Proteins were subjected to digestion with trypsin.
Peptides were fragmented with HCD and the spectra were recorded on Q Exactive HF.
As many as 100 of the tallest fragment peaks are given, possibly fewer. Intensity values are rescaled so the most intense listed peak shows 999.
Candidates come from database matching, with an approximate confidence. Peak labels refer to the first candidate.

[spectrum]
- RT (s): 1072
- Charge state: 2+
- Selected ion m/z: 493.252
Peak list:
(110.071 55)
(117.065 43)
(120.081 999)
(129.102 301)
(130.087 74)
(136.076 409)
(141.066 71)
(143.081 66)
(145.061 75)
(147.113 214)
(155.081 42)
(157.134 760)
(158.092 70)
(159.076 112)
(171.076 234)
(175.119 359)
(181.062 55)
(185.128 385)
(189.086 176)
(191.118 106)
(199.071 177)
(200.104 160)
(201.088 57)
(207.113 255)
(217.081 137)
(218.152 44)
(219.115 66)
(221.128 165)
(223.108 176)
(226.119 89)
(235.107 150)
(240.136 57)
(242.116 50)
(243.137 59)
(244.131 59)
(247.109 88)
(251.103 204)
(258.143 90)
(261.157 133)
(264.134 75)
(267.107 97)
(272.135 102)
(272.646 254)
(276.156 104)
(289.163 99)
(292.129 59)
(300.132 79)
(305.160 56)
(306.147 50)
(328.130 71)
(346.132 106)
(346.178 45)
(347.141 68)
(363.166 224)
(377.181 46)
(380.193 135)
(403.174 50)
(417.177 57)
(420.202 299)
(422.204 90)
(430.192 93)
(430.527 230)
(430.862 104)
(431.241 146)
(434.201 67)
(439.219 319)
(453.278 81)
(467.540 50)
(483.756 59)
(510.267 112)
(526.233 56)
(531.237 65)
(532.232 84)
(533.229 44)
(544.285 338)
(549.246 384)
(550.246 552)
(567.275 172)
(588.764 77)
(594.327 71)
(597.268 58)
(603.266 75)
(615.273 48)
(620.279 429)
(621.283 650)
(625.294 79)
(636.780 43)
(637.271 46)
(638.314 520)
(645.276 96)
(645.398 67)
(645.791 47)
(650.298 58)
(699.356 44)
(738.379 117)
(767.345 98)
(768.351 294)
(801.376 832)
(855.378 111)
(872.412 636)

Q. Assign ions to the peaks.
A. y1 +K 147.11 | y2 +E 276.16 | y3 +Y 439.22 | y4 +Q 567.28 | y5 +A 638.31 | y6 +Y 801.38 | y7 +A 872.41 | b2 +IA 185.13 | y1-H2O 129.10 | y1-NH3 130.09 | y2-H2O 258.14 | y4-NH3 550.25 | y5-NH3 621.28 | y7-NH3 855.38 | a2 157.13 | internal-AYA 306.15 | internal-YAQ 363.17 | internal-AYAQ 434.20 | internal-YAQY 526.23 | immonium Y 136.08

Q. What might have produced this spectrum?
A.
1) IAYAQYEK [secure, 99%]
Probable co-eluting peptide: ESFAEMNR [z=2] - y1 175.12 | b2 217.08 | y2 289.16 | y3 420.20 | y4 549.25 | y5 620.28 | y6 767.35